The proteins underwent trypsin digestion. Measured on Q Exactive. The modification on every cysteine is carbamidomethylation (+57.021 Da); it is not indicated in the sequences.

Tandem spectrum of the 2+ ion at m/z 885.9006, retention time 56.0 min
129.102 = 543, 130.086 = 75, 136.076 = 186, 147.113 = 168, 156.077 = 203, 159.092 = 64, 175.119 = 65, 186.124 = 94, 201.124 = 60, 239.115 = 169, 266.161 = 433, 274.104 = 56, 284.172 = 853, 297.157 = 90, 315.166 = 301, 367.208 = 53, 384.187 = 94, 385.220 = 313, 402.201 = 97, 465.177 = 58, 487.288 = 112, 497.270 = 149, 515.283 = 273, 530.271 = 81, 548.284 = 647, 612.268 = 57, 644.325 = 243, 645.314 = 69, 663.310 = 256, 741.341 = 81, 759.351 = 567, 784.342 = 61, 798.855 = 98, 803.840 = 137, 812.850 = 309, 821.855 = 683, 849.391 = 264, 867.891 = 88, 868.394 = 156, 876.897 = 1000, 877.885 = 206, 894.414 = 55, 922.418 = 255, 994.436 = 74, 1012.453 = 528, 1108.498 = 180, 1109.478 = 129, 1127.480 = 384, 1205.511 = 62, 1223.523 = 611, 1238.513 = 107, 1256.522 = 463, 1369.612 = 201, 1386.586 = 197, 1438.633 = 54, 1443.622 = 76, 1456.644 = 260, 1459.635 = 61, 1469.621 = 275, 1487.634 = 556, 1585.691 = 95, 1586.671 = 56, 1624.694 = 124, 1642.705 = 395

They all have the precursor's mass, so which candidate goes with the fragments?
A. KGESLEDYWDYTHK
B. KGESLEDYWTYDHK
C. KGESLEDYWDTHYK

Answer: A
Matched b and y ions by option: 28 for A, 23 for B and 24 for C.

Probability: 99%
Labelled peaks:
| m/z | ion |
|---|---|
| 129.10 | y1-18 |
| 130.09 | y1-17 |
| 136.08 | immonium Y |
| 147.11 | y1 |
| 159.09 | immonium W |
| 186.12 | b2 |
| 201.12 | SL internal |
| 239.12 | TH internal |
| 266.16 | y2-18 |
| 274.10 | GES internal |
| 284.17 | y2 |
| 297.16 | b3-18 |
| 315.17 | b3 |
| 367.21 | y3-18 |
| 384.19 | b4-18 |
| 385.22 | y3 |
| 402.20 | b4 |
| 465.18 | DYW internal |
| 487.29 | a5 |
| 497.27 | b5-18 |
| 515.28 | b5 |
| 530.27 | y4-18 |
| 548.28 | y4 |
| 612.27 | b10^2 |
| 644.33 | b6 |
| 663.31 | y5 |
| 741.34 | b7-18 |
| 759.35 | b7 |
| 784.34 | y12-18^2 |
| 803.84 | b13-18^2 |
| 812.85 | b13^2 |
| 821.86 | y13^2 |
| 849.39 | y6 |
| 876.90 | prec-18^2 |
| 922.42 | b8 |
| 994.44 | y7-18 |
| 1012.45 | y7 |
| 1108.50 | b9 |
| 1109.48 | y8-18 |
| 1127.48 | y8 |
| 1205.51 | b10-18 |
| 1223.52 | b10 |
| 1238.51 | y9-18 |
| 1256.52 | y9 |
| 1369.61 | y10 |
| 1386.59 | b11 |
| 1438.63 | y11-18 |
| 1456.64 | y11 |
| 1459.64 | a12 |
| 1469.62 | b12-18 |
| 1487.63 | b12 |
| 1585.69 | y12 |
| 1624.69 | b13 |
| 1642.71 | y13 |